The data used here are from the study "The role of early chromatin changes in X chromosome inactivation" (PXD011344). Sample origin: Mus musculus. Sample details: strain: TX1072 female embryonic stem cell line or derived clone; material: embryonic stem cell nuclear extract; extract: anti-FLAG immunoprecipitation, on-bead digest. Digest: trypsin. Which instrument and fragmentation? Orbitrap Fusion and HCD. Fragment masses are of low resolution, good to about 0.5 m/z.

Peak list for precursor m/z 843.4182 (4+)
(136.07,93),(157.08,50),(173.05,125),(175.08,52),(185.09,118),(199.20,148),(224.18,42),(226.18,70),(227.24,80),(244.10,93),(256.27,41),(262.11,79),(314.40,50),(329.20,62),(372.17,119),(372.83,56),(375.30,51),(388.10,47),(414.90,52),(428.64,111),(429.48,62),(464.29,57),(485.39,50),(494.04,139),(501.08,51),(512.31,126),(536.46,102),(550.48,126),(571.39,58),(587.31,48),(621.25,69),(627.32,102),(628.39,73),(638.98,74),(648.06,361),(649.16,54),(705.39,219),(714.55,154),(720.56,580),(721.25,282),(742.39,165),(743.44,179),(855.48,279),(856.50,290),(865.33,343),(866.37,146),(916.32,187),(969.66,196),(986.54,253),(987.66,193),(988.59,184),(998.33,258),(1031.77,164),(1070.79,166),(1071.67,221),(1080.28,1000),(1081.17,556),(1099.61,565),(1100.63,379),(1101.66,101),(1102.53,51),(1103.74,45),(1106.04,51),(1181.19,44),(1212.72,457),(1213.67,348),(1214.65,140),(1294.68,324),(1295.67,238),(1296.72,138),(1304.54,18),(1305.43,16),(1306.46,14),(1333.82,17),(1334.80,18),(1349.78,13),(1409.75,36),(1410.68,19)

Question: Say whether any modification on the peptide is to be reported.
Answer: The answer is no.

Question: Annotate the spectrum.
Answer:
- 175.08: y1 +R
- 262.11: y2 +S
- 375.30: y3 +L
- 512.31: y4 +H
- 627.32: y5 +D
- 314.40: y5++
- 742.39: y6 +D
- 372.17: y6++
- 855.48: y7 +L
- 1294.68: y11
- 648.06: y11++
- 1409.75: y12 +D
- 1031.77: y18++
- 1080.28: y19++ +P
- 720.56: y19+++
- 173.05: b2 +DG
- 244.10: b3 +A
- 705.39: b7
- 986.54: b10 +PLA
- 494.04: b10++
- 1099.61: b11 +L
- 550.48: b11++
- 1212.72: b12 +L
- 157.08: y1-H2O
- 226.18: b3-H2O
- 1071.67: a11 or y19-NH3++
- 136.07: Y immonium
- 987.66: b10 M+1
- 1100.63: b11 M+1
- 1213.67: b12 M+1
- 1295.67: y11 M+1
- 1410.68: y12 M+1

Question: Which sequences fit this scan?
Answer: DGAPVQHPLALLPSGSYEEDPQTILDDHLSR
Match probability: 99%